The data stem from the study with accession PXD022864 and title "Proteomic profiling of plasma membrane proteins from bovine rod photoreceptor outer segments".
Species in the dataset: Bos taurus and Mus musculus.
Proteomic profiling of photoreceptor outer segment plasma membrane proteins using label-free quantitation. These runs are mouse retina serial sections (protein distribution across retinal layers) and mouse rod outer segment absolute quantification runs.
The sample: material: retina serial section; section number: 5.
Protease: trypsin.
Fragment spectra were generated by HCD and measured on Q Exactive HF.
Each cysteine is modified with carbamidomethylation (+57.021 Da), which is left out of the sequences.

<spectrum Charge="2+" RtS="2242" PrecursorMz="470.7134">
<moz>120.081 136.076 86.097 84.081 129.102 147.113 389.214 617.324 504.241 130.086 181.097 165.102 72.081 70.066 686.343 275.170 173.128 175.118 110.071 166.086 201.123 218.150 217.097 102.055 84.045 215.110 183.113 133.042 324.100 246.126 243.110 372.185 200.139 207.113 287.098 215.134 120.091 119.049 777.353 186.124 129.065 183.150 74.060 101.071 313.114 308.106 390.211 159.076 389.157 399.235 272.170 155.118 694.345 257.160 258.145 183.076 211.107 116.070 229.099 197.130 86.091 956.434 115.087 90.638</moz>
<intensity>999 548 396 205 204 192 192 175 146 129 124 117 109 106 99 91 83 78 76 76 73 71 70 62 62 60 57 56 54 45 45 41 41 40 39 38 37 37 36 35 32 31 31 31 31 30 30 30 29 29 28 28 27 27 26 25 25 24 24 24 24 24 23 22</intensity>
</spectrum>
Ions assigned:
  147.113 y1 +K
  218.150 y2 +A
  275.170 y3 +G
  389.214 y4 +N
  504.241 y5 +D
  617.324 y6 +L
  777.353 y7 +C
  324.100 b2 +YC
  129.102 y1-H2O
  130.086 y1-NH3
  200.139 y2-H2O
  201.123 y2-NH3
  257.160 y3-H2O
  258.145 y3-NH3
  372.185 y4-NH3
  243.110 int NGA
  287.098 int DNG
  84.081 K-NH3 immonium
  86.097 L/I immonium
  133.042 C(cam) immonium
  136.076 Y immonium
Candidate: YCLDNGAK
Posterior probability: 0.99
Molecular formula: C39H61N11O14S; Theoretical neutral mass: 939.4120 Da; Share of listed intensity explained: 48%; Cleavages seen: 7 of 7; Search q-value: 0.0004; Source protein: Phosphoglycerate kinase (PGK2, A0AAA9SR81); Protein positions: 49-56; Organism: Bos taurus; Precursor neutral mass: 939.412 Da; Stretches of unproven order: none